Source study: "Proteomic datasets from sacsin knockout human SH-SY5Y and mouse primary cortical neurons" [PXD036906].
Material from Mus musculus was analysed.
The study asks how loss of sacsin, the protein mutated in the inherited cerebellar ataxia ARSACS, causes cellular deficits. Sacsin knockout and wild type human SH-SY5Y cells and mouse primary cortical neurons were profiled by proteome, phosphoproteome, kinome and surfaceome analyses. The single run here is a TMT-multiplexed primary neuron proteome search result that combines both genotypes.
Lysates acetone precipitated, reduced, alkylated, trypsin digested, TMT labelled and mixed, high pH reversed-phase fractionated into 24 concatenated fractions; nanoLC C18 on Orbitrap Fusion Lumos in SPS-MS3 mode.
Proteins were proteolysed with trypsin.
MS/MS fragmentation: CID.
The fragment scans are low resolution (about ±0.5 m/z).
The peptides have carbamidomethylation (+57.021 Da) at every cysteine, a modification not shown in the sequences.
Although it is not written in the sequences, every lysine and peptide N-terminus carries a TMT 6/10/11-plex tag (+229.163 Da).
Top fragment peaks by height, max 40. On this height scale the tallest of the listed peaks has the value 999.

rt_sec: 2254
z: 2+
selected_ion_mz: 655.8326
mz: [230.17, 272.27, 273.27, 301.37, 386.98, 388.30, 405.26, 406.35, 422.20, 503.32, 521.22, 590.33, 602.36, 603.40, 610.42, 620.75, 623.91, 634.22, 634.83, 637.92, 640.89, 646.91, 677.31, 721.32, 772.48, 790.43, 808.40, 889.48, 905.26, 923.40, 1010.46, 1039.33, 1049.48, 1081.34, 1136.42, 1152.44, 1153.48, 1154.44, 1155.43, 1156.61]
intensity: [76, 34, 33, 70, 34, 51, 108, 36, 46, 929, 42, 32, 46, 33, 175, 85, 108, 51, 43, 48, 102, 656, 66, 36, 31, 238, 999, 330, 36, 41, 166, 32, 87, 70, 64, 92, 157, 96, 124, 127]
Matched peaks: b1 at 301.37, b2 at 388.30, y3 at 422.20, b3 at 503.32, y4 at 521.22, b4 at 590.33, y5 at 634.22, p-H2O++ at 646.91, b5 at 677.31, y6 at 721.32, b6-H2O at 772.48, b6 at 790.43, y7 at 808.40, b7 at 889.48, y8 at 923.40, y9 at 1010.46, b8 at 1049.48, b9 at 1136.42
Best match: ASDSSLVCSR [0.99]
Molecular formula: C49[13C]4H92N15[15N]O20S
Calculated mass: 1309.6499 Da
Mass error: +0.6 ppm
Share of listed intensity explained: 70%
Backbone bonds with an ion: 9 of 9
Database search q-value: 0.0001
Protein: EGF domain-specific O-linked N-acetylglucosamine transferase (Eogt, Q8BYW9)
Position in protein: 140-149